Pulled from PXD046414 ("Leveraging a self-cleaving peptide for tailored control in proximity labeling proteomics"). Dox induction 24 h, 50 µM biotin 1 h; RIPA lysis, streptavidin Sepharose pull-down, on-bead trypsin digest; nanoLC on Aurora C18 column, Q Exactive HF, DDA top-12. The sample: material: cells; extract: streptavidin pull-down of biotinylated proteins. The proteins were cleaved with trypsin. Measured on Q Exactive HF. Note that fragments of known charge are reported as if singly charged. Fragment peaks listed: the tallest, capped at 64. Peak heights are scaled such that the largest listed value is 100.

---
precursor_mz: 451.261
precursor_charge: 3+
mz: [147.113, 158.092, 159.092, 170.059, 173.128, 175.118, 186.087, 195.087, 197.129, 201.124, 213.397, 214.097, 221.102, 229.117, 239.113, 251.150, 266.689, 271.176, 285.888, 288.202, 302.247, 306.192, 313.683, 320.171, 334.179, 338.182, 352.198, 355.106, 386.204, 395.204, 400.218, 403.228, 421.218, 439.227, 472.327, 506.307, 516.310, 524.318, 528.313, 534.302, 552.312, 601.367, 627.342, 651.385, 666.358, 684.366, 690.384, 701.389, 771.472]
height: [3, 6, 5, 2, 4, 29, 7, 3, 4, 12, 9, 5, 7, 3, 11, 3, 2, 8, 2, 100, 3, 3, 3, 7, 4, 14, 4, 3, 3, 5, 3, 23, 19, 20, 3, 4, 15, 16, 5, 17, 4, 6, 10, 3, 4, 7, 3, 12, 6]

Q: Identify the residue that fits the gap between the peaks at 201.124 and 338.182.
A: Observed difference: 137.058. Matching residue: histidine (H). Residue mass: 137.059.

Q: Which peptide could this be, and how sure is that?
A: SLHTLVGQLDLR
ID confidence: near certain, 99%
Runners-up: -

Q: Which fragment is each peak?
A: y2+ at 288.202, y1+ at 175.118, y3+ at 403.228, b4+ at 439.227, b4-H2O+ at 421.218, b5-H2O+ at 534.302, a5+ at 524.318, y4+ at 516.310, b3+ at 338.182, b2+ at 201.124, y6+ at 701.389, internal-HT at 239.113, y5-NH3+ at 627.342, y2-NH3+ at 271.176, internal-GQ at 186.087, y6-NH3+ at 684.366, b3-H2O+ at 320.171, internal-HT-H2O at 221.102, y1-NH3+ at 158.092, b5+ at 552.312, internal-LHT at 352.198, a2+ at 173.128, y5-H2O++ at 313.683, b6+ at 651.385, internal-LD at 229.117, y3-NH3+ at 386.204, b7-H2O+ at 690.384, internal-LH at 251.150

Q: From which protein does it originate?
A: MAP3K12-binding inhibitory protein 1 (MBIP, Q9NS73), residues 36 to 47.

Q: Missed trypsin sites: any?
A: Missed cleavages: none.

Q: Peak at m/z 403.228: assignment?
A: m/z 403.228 is identified as y3+, representing the last 3 residues (DLR), charge 1+.